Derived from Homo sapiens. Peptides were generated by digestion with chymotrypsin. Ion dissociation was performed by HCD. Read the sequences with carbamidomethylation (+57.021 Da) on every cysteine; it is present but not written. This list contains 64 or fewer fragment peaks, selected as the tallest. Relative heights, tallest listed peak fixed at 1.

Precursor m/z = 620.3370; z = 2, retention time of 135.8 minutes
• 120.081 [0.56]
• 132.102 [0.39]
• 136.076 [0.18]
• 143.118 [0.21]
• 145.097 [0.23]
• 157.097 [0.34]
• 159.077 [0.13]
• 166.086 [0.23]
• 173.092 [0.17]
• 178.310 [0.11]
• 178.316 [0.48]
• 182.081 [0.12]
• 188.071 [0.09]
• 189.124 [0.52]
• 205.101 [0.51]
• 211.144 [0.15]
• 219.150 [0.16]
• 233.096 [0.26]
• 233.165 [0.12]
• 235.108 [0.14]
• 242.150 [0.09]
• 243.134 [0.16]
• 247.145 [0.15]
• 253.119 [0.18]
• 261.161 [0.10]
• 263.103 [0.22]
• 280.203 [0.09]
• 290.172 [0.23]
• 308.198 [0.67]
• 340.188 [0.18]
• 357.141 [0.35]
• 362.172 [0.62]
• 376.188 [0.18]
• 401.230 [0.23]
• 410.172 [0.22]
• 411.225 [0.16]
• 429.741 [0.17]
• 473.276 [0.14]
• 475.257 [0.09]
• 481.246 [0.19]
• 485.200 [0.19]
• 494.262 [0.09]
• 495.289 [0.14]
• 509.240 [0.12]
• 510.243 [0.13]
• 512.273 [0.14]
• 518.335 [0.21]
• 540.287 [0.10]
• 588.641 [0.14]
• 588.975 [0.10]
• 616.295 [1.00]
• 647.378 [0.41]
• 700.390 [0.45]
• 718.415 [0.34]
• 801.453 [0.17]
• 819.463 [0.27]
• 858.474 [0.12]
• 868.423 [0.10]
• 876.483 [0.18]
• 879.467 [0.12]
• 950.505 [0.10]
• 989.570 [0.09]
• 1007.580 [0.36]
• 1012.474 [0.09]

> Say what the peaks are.
132.102 -> y1 +L, 189.124 -> y2 +G, 290.172 -> y3 +T, 700.390 -> y7, 1007.580 -> y10 +PPL, 233.096 -> b2 +TM, 540.287 -> b5 +PPL, 879.467 -> b8 +PLE, 950.505 -> b9 +A, 989.570 -> y10-H2O, 205.101 -> a2, 308.198 -> PPL internal, 340.188 -> PLE internal, 411.225 -> PLEA internal, 512.273 -> PLEAT internal, 518.335 -> PPLPL internal, 647.378 -> PPLPLE internal

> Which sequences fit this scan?
TMPPLPLEATGL (99%)